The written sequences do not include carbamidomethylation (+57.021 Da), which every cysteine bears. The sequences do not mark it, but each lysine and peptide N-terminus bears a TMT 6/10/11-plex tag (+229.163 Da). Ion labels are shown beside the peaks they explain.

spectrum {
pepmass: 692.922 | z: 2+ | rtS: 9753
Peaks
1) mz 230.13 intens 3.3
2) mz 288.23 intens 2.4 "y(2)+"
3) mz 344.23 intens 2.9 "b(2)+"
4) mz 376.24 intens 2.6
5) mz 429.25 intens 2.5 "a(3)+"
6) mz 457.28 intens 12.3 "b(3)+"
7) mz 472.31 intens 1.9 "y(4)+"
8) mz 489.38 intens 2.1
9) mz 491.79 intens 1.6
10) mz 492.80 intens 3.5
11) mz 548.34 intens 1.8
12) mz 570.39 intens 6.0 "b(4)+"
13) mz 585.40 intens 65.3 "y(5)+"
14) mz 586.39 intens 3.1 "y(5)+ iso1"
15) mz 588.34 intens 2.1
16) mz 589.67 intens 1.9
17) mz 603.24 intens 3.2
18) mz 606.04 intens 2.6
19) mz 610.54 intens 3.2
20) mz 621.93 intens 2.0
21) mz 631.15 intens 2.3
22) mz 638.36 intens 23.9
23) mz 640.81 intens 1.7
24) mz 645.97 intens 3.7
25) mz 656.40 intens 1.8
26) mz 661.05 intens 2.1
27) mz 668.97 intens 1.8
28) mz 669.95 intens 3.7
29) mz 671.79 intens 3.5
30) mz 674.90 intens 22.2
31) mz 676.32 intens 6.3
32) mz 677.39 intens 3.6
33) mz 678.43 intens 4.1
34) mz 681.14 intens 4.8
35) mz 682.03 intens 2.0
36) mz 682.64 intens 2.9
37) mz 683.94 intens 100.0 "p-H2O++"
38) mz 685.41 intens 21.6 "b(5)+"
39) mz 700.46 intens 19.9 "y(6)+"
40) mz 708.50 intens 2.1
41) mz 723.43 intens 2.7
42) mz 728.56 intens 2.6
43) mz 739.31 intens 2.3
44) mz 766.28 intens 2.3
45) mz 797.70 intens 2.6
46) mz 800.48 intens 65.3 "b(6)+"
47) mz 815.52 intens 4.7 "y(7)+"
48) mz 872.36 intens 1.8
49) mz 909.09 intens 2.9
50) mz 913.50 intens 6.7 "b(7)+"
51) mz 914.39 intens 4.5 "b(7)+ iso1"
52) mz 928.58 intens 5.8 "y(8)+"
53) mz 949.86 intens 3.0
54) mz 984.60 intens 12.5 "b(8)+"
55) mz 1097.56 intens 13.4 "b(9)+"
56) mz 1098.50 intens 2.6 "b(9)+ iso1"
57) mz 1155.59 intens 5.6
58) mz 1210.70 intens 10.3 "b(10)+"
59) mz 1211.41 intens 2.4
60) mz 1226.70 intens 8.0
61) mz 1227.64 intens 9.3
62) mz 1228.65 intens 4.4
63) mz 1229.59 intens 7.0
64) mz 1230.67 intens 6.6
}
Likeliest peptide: GGLIDDIALIR
Conf.: high
Matched intensity: 66%
Bonds covered: 9 of 10
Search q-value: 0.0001
Protein match: BTB/POZ domain-containing protein KCTD9 (KCTD9, Q7L273)
Protein's organism: Homo sapiens
Precursor neutral mass: 1383.829 Da

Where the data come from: In terms of species, the sample is from Homo sapiens. Sample conditions: run type: fraction series; strain: Jurkat; material: cells; health: T-cell acute lymphoblastic leukemia cell line; time: 4 hours; tmt channels: vehicle (DMSO) x3, ALV1 1 µM, ALV2 1 µM; fraction: 3. The peptides come from proteins digested with trypsin. How were the spectra acquired? On Orbitrap Fusion Lumos, using CID. Fragments were measured at unit resolution, so match them within 0.5 m/z.